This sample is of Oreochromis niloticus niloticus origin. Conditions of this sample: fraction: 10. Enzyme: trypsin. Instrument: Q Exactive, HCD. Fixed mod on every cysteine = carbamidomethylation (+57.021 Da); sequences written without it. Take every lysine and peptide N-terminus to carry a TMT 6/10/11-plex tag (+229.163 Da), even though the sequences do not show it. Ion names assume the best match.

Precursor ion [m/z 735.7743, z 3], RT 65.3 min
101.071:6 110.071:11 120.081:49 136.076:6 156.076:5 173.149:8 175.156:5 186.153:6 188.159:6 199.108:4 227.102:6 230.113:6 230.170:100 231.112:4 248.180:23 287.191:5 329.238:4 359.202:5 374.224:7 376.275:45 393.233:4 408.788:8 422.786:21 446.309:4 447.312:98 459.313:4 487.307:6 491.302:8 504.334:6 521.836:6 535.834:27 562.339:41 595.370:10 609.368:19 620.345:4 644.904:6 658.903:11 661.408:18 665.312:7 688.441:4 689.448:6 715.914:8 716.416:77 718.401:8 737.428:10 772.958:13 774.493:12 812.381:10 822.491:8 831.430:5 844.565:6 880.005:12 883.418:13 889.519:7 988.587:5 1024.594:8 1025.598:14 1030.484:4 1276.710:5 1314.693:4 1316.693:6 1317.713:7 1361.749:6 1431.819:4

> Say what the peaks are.
y1	376.275
y2	447.312
y3	562.339
y4	661.408
y5	774.493
y6	889.519
y7	988.587
y10	1361.749
b1	287.191
b2	374.224
b3	487.307
b4	844.565
b4²⁺	422.786
b6²⁺	535.834
b7²⁺	609.368
b8²⁺	658.903
b9	1431.819
b9²⁺	716.416
b10²⁺	772.958
b11²⁺	822.491
b12²⁺	880.005
a3	459.313
internal PE-CO	199.108
internal PE	227.102
imm. F	120.081
intact tag	230.170

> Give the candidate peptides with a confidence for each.
GSLKPEFVDIVN(deam)AK, 99%

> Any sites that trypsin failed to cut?
None were missed.

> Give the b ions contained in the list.
b1, b2, b3, b4, b6, b7, b8, b9, b10, b11 and b12.

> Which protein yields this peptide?
Triosephosphate isomerase (TPI1, A0A669CAW6), residues 233 to 246.

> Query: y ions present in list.
y1, y2, y3, y4, y5, y6, y7 and y10.